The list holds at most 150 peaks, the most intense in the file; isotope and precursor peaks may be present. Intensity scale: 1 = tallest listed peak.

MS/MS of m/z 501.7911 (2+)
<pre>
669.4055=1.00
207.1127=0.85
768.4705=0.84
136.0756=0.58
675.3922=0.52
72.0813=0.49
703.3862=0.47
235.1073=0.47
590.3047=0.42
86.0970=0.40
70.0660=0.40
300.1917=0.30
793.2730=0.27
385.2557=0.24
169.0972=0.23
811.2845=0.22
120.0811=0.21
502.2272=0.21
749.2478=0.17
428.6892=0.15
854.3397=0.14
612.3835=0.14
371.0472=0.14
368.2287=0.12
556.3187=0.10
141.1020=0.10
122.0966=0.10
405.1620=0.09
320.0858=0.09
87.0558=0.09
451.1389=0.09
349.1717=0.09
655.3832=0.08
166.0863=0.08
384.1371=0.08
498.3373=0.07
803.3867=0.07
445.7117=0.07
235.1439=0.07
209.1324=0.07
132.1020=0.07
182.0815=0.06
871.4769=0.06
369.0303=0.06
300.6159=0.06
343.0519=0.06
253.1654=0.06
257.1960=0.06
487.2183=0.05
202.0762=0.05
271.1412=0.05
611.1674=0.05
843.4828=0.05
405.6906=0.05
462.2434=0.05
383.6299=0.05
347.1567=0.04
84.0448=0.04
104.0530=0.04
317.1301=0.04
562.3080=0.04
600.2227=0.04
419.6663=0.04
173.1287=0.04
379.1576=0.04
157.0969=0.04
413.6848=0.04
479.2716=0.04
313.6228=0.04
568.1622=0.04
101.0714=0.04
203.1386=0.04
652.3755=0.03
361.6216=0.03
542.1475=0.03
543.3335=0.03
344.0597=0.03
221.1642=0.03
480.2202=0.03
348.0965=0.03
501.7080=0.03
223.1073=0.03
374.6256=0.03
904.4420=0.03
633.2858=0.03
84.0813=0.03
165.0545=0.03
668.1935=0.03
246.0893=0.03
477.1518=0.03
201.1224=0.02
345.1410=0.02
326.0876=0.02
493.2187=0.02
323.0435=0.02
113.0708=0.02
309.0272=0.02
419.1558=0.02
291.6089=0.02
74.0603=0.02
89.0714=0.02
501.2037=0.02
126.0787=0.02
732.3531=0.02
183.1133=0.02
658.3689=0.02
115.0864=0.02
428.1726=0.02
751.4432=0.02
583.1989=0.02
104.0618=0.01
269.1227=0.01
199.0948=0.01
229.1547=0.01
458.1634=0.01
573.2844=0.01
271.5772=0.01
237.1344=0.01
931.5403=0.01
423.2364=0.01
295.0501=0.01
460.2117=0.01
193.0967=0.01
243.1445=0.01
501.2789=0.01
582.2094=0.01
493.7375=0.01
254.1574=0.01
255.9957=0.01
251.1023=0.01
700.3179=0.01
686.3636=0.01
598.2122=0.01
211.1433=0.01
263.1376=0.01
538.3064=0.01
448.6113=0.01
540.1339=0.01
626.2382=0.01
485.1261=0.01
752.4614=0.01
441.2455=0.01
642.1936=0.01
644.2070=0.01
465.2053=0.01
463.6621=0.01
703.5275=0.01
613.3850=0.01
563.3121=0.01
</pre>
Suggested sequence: AYVGNLPRI
Confidence in the match: very strong, 99%
Modifications: none; Molecular formula: C46H75N13O12; Calculated mass: 1001.5658 Da; Precursor mass error: +1.8 ppm; Share of listed intensity explained: 46%; Protein match: Ubiquitin carboxyl-terminal hydrolase 13 (USP13, Q92995); Residues: 363-371; Species: Homo sapiens; Measured neutral mass: 1001.568 Da
Assignments: 70.0660 is Imm-P, 72.0813 is Imm-V, 86.0970 is Imm-L/I, 87.0558 is Imm-N, 132.1020 is y1, 136.0756 is Imm-Y, 157.0969 is internal-VG, 207.1127 is a2, 211.1433 is internal-LP, 235.1073 is b2, 235.1439 is internal-YV-CO, 263.1376 is internal-YV, 271.1412 is internal-VGN, 368.2287 is y3-NH3, 385.2557 is y3, 498.3373 is y4, 612.3835 is y5, 613.3850 is y5 iso1, 652.3755 is y6-NH3, 669.4055 is y6, 751.4432 is y7-NH3, 768.4705 is y7, 843.4828 is a8, 871.4769 is b8, 931.5403 is y8

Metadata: The sample under study is from Homo sapiens. Experimental condition: extract: MHC class I immunoprecipitated peptides. Prep note: protease digestion skipped. The mass spectrometer used for acquisition was orbitrap.